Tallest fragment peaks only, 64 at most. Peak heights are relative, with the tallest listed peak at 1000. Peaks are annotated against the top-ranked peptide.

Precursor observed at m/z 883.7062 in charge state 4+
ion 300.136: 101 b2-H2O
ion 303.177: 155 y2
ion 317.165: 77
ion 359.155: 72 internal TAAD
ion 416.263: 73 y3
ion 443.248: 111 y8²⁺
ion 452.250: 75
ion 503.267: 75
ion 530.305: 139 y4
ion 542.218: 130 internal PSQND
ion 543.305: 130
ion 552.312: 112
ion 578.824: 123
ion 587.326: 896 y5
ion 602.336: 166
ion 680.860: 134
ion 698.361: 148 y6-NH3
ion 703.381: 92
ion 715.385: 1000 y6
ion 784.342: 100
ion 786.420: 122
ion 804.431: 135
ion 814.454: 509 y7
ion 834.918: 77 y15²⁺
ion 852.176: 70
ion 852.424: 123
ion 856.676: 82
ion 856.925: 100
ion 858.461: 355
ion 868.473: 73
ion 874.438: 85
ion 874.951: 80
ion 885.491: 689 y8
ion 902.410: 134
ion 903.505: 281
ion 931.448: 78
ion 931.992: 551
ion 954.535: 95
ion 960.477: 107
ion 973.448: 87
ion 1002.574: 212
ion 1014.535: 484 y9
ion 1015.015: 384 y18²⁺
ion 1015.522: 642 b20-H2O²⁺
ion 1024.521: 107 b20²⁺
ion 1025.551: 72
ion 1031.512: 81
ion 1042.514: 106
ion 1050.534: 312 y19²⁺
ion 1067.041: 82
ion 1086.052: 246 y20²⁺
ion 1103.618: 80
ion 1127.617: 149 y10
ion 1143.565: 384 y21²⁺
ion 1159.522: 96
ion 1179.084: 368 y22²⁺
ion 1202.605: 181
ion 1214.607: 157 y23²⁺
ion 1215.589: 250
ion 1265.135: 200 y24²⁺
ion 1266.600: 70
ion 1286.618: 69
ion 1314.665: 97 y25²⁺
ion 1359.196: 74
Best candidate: (+42.01)-M(+15.99)KSVVTTVVTAADAAGRFPSQNDLEAVQGNIQR (60%); else M(+15.99)K(+42.01)SVVTTVVTAADAAGRFPSQNDLEAVQGNIQR (40%)
Precursor neutral mass: 3530.796 Da

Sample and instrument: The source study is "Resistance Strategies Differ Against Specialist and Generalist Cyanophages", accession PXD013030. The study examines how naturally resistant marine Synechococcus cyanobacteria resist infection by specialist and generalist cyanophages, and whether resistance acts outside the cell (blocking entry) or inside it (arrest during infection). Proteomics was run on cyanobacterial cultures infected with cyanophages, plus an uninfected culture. Recorded for this sample: organism: Synechococcus; treatment: cyanophage infection. Protease for the digest: trypsin. Tandem mass spectra were obtained on Q Exactive by means of HCD fragmentation.